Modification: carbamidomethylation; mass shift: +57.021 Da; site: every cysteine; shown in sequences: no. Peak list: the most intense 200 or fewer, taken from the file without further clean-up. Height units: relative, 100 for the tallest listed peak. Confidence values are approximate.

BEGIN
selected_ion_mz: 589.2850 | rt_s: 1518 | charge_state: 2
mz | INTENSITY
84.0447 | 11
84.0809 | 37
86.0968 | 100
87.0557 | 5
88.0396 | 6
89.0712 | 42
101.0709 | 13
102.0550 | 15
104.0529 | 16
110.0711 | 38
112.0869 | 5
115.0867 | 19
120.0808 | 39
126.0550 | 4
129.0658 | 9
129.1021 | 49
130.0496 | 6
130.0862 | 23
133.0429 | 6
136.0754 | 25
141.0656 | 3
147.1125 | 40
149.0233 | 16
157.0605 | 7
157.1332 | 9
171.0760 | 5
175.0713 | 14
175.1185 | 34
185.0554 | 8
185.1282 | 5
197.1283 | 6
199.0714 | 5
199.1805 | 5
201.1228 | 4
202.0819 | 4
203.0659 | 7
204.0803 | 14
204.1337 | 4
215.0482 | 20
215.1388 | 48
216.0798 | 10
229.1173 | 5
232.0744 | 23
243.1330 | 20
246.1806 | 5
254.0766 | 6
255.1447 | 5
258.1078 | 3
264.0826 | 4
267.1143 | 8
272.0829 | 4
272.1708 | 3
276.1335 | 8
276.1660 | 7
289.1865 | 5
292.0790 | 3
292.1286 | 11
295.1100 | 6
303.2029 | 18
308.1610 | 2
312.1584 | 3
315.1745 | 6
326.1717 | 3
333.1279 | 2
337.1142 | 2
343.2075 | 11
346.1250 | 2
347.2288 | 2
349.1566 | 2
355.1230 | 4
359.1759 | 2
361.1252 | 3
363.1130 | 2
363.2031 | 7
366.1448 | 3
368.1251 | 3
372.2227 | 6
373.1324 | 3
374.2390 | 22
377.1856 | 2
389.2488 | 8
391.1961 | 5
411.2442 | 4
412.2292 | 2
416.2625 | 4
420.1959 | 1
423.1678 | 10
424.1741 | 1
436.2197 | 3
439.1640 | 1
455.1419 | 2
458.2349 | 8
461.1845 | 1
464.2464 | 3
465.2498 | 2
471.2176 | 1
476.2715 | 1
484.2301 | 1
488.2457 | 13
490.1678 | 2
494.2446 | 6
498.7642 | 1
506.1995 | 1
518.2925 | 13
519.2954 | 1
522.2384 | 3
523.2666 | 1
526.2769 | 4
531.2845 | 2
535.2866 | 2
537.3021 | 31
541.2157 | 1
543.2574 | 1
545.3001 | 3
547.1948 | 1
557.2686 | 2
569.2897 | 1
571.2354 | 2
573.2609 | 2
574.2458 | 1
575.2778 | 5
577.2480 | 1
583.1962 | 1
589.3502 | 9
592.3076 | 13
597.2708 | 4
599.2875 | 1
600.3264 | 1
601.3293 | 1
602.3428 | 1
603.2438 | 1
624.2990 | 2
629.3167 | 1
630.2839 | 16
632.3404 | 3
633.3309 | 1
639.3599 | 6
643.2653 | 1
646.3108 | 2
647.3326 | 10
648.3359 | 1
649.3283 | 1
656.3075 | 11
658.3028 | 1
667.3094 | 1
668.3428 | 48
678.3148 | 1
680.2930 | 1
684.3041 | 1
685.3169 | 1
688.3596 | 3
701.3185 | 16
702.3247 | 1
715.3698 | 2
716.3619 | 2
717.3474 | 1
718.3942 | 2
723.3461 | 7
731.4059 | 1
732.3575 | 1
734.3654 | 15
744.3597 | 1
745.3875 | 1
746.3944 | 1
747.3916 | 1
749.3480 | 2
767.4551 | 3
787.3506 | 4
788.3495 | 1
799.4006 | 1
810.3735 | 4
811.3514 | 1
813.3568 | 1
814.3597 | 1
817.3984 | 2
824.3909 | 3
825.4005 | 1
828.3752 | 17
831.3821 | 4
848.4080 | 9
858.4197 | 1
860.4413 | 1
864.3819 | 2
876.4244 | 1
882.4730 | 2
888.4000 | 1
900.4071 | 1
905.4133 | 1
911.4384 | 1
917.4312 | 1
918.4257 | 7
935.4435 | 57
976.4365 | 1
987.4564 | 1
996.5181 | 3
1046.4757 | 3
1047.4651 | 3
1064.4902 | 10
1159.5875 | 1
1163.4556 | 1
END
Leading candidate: LESNSEELTR
Confidence: 0.99
Lower-ranked matches: none found
Mods: none
Mass error: -5.8 ppm
Share of listed intensity explained: 27%
Backbone bonds with an ion: 9 of 9
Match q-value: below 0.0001
Protein: Putative tropomodulin (G4VJX4)
Location: 197-206
Measured neutral mass: 1176.555 Da
Matched peaks: 84.0447 = Imm-E-H2O, 86.0968 = Imm-L/I, 87.0557 = Imm-N, 102.0550 = Imm-E, 112.0869 = Imm-R-NH3, 175.1185 = y1, 215.1388 = a2, 243.1330 = b2, 276.1660 = y2, 312.1584 = b3-H2O, 346.1250 = int. SEE, 359.1759 = y6-NH3 2+, 372.2227 = y3-NH3, 389.2488 = y3, 518.2925 = y4, 519.2954 = y4 isotope, 647.3326 = y5, 648.3359 = y5 isotope, 716.3619 = y6-H2O, 734.3654 = y6, 831.3821 = y7-NH3, 848.4080 = y7, 917.4312 = y8-H2O, 935.4435 = y8, 1046.4757 = y9-H2O, 1047.4651 = y9-NH3, 1064.4902 = y9
Apparently also in the isolation window: ESDKEIESLK, 2+, precursor 589.30. Ions: 147.1125 = y1, 347.2288 = y3, 476.2715 = y4, 589.3502 = y5, 702.3247 = b6, 718.3942 = y6

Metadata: Biological source: Schistosoma mansoni. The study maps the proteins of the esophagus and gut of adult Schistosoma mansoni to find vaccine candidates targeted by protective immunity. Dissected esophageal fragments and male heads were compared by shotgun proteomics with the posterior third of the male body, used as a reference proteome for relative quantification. Sample details: material: male posterior third (back end); time: adult, 45 days after mouse infection; sex: male. Protease: trypsin.